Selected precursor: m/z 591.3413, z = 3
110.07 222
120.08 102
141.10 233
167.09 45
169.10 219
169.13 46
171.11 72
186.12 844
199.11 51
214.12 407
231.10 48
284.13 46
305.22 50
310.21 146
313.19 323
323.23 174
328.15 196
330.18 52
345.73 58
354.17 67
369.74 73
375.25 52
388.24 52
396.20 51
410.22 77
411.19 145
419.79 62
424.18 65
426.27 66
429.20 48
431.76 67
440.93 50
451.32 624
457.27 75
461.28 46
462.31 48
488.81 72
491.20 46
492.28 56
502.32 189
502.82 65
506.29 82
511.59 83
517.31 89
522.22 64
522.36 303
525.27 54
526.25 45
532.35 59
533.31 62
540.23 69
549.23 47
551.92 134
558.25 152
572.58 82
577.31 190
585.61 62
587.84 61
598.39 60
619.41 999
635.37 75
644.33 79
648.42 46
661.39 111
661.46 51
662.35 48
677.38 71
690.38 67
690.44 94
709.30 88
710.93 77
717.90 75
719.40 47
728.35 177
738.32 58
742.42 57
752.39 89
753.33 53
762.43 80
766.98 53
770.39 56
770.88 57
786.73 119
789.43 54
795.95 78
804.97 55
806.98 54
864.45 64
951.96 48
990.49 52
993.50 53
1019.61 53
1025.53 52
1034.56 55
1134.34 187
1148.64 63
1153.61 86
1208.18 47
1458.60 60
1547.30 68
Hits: {"NVVLPTETEVAPAK[TMTpro]": "99%"}
Mods: a TMTpro tag on K14 | Calculated monoisotopic mass: 1771.0052 Da | Mass error: -1.8 ppm | Backbone bonds with an ion: 9 of 13 | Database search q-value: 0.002 | From protein: Microtubule-associated protein 4 (MAP4, P27816)
Matched peaks:
- 186.12: a(2)+
- 214.12: b(2)+
- 310.21: y(3)++
- 313.19: b(3)+
- 328.15: internal-PTE
- 345.73: y(4)++
- 426.27: b(4)+
- 451.32: y(1)+
- 506.29: b(5)-NH3+
- 522.36: y(2)+
- 619.41: y(3)+
- 690.44: y(4)+
- 1019.61: y(7)+
- 1148.64: y(8)+
- 1153.61: b(11)+

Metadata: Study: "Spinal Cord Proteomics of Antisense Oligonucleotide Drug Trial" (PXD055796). Sample organism: Homo sapiens. Sample details: run type: fraction series; material: spinal cord tissue; extract: high-pH reversed-phase peptide fraction; fraction: 54. Digestion: trypsin. The mass spectrometer used was Orbitrap Astral, with HCD as the fragmentation method.